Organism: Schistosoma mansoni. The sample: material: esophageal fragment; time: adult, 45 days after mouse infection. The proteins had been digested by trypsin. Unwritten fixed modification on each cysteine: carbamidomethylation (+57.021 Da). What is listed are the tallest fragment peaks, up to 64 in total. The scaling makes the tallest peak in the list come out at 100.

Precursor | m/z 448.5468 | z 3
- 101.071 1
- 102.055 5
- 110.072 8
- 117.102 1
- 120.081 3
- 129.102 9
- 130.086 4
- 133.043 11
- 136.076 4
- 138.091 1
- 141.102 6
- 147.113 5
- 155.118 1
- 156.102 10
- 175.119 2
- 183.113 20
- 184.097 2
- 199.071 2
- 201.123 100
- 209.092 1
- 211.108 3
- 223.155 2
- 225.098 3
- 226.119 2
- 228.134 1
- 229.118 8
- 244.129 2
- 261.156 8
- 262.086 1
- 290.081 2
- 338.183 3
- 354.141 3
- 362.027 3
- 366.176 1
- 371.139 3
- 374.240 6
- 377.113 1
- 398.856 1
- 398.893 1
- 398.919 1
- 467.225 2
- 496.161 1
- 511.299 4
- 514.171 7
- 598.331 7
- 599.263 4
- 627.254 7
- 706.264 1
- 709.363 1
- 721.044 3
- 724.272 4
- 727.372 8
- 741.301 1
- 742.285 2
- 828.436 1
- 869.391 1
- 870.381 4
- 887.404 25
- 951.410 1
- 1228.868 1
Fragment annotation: 102.055 is Imm-E, 110.072 is Imm-H, 129.102 is y1-H2O, 130.086 is y1-NH3, 133.043 is Imm-C(cam), 147.113 is y1, 201.123 is a2, 211.108 is b2-H2O, 225.098 is internal-SH, 228.134 is internal-IN, 229.118 is b2, 244.129 is y2-NH3, 261.156 is y2, 262.086 is internal-CE-CO, 290.081 is internal-CE, 338.183 is internal-SHI, 354.141 is internal-ESH, 374.240 is y3, 377.113 is internal-CES, 467.225 is internal-ESHI, 511.299 is y4, 514.171 is internal-CESH, 598.331 is y5, 599.263 is b10^2, 709.363 is y6-H2O, 727.372 is y6, 869.391 is y7-H2O, 870.381 is y7-NH3, 887.404 is y7
Top candidate: DIEVCESHINK [high, 99%]
Molecular formula: C55H90N16O21S
Precursor mass error: -0.1 ppm
Intensity explained: 72%
Cleavages seen: 8 of 10
Measured neutral mass: 1342.619 Da
Order taken from the database: D1-I2, E3-V4